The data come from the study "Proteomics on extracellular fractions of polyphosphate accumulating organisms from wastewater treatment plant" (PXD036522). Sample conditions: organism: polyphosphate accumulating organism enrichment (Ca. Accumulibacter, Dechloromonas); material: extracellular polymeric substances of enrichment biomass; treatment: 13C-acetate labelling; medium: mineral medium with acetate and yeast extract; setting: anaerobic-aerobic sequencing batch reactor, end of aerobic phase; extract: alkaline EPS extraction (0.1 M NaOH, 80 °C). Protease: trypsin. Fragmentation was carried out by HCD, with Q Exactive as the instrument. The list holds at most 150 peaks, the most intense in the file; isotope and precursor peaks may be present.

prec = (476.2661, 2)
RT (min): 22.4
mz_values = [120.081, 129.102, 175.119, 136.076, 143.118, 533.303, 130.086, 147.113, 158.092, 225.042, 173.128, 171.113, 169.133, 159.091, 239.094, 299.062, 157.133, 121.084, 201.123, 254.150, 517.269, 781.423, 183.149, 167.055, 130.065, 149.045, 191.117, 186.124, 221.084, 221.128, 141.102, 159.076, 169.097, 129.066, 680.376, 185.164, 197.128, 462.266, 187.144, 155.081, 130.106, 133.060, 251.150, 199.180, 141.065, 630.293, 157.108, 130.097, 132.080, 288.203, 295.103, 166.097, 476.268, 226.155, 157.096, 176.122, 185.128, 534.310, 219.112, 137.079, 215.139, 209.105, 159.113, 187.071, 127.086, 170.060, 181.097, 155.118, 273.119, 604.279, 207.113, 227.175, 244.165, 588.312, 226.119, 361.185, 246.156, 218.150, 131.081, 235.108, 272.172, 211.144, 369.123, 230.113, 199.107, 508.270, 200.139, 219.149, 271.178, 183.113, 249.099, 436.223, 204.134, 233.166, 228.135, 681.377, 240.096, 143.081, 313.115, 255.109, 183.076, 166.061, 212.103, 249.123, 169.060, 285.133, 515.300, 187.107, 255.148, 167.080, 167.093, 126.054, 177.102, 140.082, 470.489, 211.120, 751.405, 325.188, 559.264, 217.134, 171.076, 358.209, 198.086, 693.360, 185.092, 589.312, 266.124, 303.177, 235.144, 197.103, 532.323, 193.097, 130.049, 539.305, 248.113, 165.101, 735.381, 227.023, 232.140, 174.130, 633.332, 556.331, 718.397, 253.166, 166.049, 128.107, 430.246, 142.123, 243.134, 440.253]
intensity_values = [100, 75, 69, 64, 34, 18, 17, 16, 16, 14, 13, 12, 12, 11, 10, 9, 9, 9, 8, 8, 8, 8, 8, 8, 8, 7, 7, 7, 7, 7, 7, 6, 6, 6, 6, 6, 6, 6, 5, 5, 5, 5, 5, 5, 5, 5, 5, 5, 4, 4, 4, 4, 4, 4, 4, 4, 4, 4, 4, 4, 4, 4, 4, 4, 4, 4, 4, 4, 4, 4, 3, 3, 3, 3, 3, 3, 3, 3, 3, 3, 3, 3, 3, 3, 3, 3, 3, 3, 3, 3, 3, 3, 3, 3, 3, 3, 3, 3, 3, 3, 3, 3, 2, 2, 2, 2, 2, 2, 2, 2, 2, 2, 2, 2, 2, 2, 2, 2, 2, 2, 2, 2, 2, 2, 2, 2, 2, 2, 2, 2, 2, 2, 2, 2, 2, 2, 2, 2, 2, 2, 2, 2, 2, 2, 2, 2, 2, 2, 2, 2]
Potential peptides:
1. GLTFASSLR (99%)
Modifications: none | Molecular formula: C42H70N12O13 | Mass error: -0.9 ppm | Explained intensity: 33% | Cleavages seen: 6 of 8 | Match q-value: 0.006 | Order taken from the database: G1-L2
Explained peaks: 120.081 (imm F); 121.084 (imm F isotope); 143.118 (a2+); 157.108 (y1-H2O+); 158.092 (y1-NH3+); 171.113 (b2+); 175.119 (y1+); 176.122 (y1+ isotope); 244.165 (a3+); 254.150 (b3-H2O+); 271.178 (y2-NH3+); 288.203 (y2+); 358.209 (y3-NH3+); 462.266 (y4+); 476.268 (parent++); 515.300 (y5-H2O+); 533.303 (y5+); 534.310 (y5+ isotope); 680.376 (y6+); 681.377 (y6+ isotope); 781.423 (y7+)